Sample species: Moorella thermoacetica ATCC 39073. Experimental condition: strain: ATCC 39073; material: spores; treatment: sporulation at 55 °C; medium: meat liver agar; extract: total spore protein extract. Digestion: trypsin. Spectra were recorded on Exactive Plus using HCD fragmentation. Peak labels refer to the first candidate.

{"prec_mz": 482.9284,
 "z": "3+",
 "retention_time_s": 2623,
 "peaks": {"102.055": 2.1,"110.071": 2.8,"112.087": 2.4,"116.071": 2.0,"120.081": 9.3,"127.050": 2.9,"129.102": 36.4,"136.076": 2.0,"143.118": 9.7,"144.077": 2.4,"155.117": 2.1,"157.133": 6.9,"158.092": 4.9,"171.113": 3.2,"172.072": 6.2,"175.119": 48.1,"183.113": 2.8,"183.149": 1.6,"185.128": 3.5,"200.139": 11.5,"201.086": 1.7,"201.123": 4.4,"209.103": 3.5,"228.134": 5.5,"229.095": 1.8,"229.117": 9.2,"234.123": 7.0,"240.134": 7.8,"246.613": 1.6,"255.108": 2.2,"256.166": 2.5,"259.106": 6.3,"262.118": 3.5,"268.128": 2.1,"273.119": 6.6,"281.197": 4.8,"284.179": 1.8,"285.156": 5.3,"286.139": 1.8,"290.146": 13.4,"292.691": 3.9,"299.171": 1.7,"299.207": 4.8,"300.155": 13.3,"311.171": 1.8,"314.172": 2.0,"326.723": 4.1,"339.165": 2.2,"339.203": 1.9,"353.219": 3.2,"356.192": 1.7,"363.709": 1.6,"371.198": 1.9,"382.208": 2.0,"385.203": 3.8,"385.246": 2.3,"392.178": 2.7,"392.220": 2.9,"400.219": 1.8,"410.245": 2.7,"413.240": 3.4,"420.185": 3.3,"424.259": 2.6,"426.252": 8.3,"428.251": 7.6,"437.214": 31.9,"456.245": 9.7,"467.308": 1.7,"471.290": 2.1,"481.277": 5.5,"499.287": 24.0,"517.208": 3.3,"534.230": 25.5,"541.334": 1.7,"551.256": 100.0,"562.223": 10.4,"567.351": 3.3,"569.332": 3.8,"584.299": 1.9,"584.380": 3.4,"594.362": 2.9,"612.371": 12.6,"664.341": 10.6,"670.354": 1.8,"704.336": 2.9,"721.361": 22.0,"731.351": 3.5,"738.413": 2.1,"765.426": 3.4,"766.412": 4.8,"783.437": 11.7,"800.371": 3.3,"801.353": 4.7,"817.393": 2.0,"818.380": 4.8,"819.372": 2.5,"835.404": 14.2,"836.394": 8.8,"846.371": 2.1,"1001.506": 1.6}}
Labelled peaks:
175.119: y1
290.146: y2
437.214: y3
551.256: y4
664.341: y5
721.361: y6
835.404: y7
200.139: b2
299.207: b3
428.251: b4
499.287: b5
612.371: b6
363.709: b7++
783.437: b8
392.220: b8++
158.092: y1-NH3
273.119: y2-NH3
420.185: y3-NH3
534.230: y4-NH3
704.336: y6-NH3
817.393: y7-H2O
818.380: y7-NH3
1001.506: y9-H2O
183.113: b2-NH3
281.197: b3-H2O
481.277: b5-H2O
594.362: b6-H2O
765.426: b8-H2O
766.412: b8-NH3
471.290: a5
143.118: int. GL-CO
144.077: int. NG-CO
157.133: int. AI-CO
171.113: int. GL
172.072: int. NG
185.128: int. AI
201.086: int. EA
201.123: int. VE-CO
228.134: int. IN
229.117: int. VE
234.123: int. NF-CO
262.118: int. NF
285.156: int. ING
299.171: int. AIN
300.155: int. VEA
314.172: int. EAI
356.192: int. AING
413.240: int. VEAI
102.055: imm. E
112.087: imm. R-NH3
120.081: imm. F
Peptide matches:
#1 AKVEAINGLNFDR: 98%
Modifications: none
Elemental formula: C63H103N19O20
Monoisotopic mass: 1445.7627 Da
Precursor error: +0.5 ppm
Explained intensity: 72%
Bond coverage: 11 of 12
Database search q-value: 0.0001
Protein's organism: Moorella thermoacetica